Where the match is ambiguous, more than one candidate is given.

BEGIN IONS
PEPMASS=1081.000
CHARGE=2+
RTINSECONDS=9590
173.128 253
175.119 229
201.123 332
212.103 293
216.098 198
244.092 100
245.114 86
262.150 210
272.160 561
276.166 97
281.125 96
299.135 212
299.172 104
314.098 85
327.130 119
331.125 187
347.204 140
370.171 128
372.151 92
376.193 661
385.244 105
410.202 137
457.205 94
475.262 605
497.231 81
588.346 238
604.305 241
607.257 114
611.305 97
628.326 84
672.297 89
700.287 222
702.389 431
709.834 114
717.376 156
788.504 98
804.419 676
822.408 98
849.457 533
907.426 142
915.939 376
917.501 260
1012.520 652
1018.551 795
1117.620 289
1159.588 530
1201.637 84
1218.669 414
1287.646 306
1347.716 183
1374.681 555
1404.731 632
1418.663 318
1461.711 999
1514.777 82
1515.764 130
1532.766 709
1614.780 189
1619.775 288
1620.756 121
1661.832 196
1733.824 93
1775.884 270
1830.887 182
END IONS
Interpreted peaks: 175.119 [y1], 262.150 [y2], 376.193 [y3], 475.262 [y4], 588.346 [y5], 702.389 [y6], 849.457 [y7], 1012.520 [y8], 1159.588 [y9], 1287.646 [y10], 1374.681 [y11], 1461.711 [y12], 1619.775 [y14], 1733.824 [y15], 1830.887 [y16], 915.939 [y16++], 216.098 [b2], 331.125 [b3], 700.287 [b7], 907.426 [y16-NH3++], 314.098 [b3-NH3], 672.297 [a7], 212.103 [int PN], 244.092 [int QD], 281.125 [int PNS-H2O], 299.135 [int PNS], 327.130 [int DPN], 370.171 [int PNSA], 457.205 [int PNSAS]
Peptide call: SQDPNSASSQFYFNLVNSR (firm, 99%)
Theoretical neutral mass: 2159.9872 Da | Matched intensity: 51% | Cleavages seen: 16 of 18 | Precursor neutral mass: 2159.985 Da

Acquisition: Origin (species): Phormidium sp. OSCR. Experimental condition: material: cell pellet; treatment: 13C-bicarbonate (2% 13C); setting: stirred photobioreactor, 16:8 h light:dark. Digestion protease: trypsin. Spectra were acquired by HCD fragmentation; the instrument was Q Exactive.